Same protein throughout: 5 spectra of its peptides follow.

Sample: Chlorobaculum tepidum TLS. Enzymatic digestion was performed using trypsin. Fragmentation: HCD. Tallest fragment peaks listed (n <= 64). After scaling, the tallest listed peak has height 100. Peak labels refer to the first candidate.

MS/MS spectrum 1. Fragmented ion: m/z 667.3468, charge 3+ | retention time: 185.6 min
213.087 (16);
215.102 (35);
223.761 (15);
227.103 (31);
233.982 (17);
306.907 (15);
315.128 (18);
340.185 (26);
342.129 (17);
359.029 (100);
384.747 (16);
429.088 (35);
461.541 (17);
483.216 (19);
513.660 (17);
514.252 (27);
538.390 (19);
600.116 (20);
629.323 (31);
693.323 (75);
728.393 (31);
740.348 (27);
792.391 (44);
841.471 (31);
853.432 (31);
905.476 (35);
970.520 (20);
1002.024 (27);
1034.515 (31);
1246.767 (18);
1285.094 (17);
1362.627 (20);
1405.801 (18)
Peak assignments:
  215.102 b2
  340.185 int(PEL)
  342.129 int(DPE)
  514.252 b5
  629.323 y5-64
  693.323 y5
  728.393 y6-64
  740.348 b7
  792.391 y6
  853.432 b8
  905.476 y7
  970.520 y8-64
  1034.515 y8
Rank 1: VDIADPELLELVEM[Oxidation]ELR [0.99]

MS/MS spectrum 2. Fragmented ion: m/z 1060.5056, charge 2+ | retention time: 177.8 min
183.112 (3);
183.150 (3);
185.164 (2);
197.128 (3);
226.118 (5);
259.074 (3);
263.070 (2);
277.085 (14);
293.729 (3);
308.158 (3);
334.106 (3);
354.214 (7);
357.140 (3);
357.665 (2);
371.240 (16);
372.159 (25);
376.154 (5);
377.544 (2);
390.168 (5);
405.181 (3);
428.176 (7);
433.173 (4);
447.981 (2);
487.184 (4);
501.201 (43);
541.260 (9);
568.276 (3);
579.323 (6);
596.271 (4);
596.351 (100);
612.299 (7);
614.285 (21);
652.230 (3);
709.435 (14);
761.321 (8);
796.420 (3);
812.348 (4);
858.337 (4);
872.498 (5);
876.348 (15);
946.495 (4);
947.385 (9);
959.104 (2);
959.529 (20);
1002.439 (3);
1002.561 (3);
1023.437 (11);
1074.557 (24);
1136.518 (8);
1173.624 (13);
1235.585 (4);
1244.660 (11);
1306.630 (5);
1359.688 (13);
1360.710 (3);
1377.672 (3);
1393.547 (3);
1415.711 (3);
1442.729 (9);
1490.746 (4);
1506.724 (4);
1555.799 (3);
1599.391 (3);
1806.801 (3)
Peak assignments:
  197.128 a2
  226.118 int(PQ)
  259.074 int(M[Oxidation]E-18)
  263.070 int(M[Oxidation]D)
  277.085 int(M[Oxidation]E)
  308.158 b3-64
  334.106 int(M[Oxidation]DA)
  354.214 y3-17
  371.240 y3
  372.159 b3
  376.154 int(LM[Oxidation]D)
  390.168 int(IM[Oxidation]E)
  433.173 int(M[Oxidation]DAV)
  501.201 b4
  579.323 y5-17
  596.271 b5-18
  596.351 y5
  614.285 b5
  709.435 y6
  761.321 b6
  812.348 b7-64
  858.337 b7-18
  872.498 y7
  876.348 b7
  947.385 b8
  959.529 y8
  1074.557 y9
  1173.624 y10
  1244.660 y11
  1359.688 y12
  1442.729 y13-64
  1506.724 y13
Rank 1: [Gln->pyro-Glu]-QIM[Oxidation]ELM[Oxidation]DAVDSYIPQPVR [0.99]

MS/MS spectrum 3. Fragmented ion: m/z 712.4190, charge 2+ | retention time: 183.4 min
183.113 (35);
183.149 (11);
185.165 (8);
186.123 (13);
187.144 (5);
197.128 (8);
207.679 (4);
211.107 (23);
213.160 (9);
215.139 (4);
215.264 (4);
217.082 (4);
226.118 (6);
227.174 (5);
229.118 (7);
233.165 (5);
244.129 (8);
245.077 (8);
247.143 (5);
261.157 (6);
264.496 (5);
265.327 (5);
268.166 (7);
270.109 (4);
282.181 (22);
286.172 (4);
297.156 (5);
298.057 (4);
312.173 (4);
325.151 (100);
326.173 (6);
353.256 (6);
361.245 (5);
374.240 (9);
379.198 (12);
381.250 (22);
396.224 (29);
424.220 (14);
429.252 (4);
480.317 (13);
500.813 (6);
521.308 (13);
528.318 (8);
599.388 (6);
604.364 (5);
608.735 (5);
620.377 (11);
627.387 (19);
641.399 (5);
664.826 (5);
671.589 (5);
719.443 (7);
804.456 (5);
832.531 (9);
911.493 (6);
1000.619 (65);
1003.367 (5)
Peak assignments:
  183.113 a2
  185.165 int(LV-28)
  197.128 int(VP)
  211.107 b2
  213.160 int(LV)
  244.129 y2-17
  247.143 int(VF)
  261.157 y2
  268.166 int(VPA)
  282.181 int(PAL)
  297.156 a3
  325.151 b3
  374.240 y3
  381.250 int(VPAL)
  396.224 a4
  424.220 b4
  480.317 int(PALVV)
  500.813 y9^2
  521.308 y4
  620.377 y5
  627.387 int(PALVVF)
  719.443 y6
  804.456 b8
  832.531 y7
  1000.619 y9
Rank 1: [Gln->pyro-Glu]-QVNVPALVVFLNK [0.99]

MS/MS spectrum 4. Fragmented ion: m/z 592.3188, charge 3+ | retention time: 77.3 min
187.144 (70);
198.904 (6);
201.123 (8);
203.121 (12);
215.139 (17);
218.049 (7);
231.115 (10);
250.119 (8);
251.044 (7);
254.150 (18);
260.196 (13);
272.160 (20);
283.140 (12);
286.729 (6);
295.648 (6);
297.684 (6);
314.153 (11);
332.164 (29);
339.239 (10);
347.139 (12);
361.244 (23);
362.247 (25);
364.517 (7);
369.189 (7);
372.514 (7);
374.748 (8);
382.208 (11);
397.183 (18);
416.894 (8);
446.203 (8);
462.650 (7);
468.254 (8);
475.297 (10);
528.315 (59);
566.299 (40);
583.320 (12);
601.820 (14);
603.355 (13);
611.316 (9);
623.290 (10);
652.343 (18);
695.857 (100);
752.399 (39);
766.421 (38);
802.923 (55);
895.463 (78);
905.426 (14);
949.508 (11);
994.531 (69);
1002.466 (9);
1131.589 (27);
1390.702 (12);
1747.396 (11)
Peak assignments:
  187.144 int(IT-28)
  201.123 int(IS)
  215.139 int(IT)
  254.150 b3-18
  272.160 b3
  382.208 b8-18^2
  397.183 int(STAH)
  475.297 y4
  566.299 y9^2
  601.820 y10^2
  603.355 y5
  652.343 y11^2
  695.857 y12^2
  752.399 y13^2
  766.421 y6
  802.923 y14^2
  895.463 y7
  994.531 y8
  1131.589 y9
  1390.702 y12
Rank 1: GITISTAHVEYQTAKR [0.99]

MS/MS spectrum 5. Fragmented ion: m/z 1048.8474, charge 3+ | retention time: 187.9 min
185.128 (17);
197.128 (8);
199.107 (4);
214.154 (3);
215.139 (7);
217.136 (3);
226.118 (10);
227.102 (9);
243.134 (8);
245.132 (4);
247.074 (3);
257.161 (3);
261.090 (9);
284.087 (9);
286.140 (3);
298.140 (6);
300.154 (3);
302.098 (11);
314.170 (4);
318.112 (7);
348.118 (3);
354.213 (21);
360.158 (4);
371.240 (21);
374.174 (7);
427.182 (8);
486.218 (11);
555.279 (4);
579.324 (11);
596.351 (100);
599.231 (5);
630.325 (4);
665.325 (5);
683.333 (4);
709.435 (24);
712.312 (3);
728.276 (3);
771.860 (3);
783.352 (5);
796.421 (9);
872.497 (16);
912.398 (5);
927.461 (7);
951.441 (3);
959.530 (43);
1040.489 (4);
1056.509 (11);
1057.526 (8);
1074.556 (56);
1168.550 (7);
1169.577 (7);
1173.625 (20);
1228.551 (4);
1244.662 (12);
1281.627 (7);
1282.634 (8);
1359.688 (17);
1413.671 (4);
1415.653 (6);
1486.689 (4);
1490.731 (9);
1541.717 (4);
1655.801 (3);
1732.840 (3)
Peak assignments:
  185.128 b2
  197.128 int(PV)
  199.107 int(PE-28)
  215.139 int(LE-28)
  217.136 int(IM-28)
  226.118 int(PQ)
  227.102 int(PE)
  243.134 int(LE)
  245.132 int(IM)
  247.074 int(MD)
  257.161 y2-17
  261.090 int(ME)
  284.087 int(EGD-18)
  286.140 int(DAV)
  298.140 int(PEA)
  300.154 int(LEG)
  302.098 int(EGD)
  314.170 b3
  318.112 int(MDA)
  354.213 y3-17
  360.158 int(LMD)
  371.240 y3
  374.174 int(IME)
  427.182 int(PEAE)
  486.218 b5
  555.279 int(PEAEK)
  579.324 y5-17
  596.351 y5
  683.333 int(PEAEKQ)
  709.435 y6
  712.312 b7
  783.352 b8
  872.497 y7
  912.398 b9
  959.530 y8
  1040.489 b10
  1057.526 y9-17
  1074.556 y9
  1168.550 b11
  1173.625 y10
  1244.662 y11
  1281.627 b12
  1282.634 b12 M+1
  1359.688 y12
  1490.731 y13
  1541.717 b14
Rank 1: ALEGDPEAEKQIMELMDAVDSYIPQPVR [0.99]

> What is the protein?
Elongation factor Tu (tuf, Q8KAH0).

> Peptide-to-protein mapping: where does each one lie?
GITISTAHVEYQTAKR (60-75), QVNVPALVVFLNK (125-137), VDIADPELLELVEMELR (138-154), ALEGDPEAEKQIMELMDAVDSYIPQPVR (177-204), QIMELMDAVDSYIPQPVR (187-204).

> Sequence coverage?
Out of 393 residues, 74; that is 19%.